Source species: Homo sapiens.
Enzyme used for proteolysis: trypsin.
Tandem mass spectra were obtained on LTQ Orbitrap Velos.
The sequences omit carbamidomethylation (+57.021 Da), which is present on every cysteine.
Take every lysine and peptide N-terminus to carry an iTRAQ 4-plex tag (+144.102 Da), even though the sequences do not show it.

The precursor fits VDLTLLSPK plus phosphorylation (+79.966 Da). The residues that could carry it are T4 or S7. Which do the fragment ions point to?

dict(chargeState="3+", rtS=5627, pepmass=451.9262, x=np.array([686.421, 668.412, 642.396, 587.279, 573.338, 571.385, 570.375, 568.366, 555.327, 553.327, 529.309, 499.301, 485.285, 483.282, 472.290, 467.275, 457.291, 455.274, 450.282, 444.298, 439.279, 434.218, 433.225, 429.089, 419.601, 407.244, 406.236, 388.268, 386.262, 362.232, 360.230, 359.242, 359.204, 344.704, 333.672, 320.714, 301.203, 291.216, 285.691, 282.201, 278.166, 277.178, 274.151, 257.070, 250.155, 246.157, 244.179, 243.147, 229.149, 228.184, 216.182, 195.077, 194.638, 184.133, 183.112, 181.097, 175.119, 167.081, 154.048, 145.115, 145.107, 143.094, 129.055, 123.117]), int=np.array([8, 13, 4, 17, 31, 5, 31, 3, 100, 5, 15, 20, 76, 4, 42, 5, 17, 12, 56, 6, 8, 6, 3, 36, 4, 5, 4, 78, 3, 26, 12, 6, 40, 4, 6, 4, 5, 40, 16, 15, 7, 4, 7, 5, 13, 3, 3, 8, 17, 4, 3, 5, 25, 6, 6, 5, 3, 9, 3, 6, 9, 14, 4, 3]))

With the modification at S7, the peptide reads VDLTLLS(ph)PK. b4 at 573.338 and b5 at 686.421 will fit S7 but will not fit T4.

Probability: 0.99
Marked peaks: 194.638 = y2^2, 216.182 = a1, 229.149 = y3-H3PO4^2, 244.179 = b1, 285.691 = y4-H3PO4^2, 291.216 = y1, 359.204 = b2, 388.268 = y2, 444.298 = a3, 457.291 = y3-H3PO4, 472.290 = b3, 555.327 = b4-H2O, 570.375 = y4-H3PO4, 573.338 = b4, 668.412 = b5-H2O, 686.421 = b5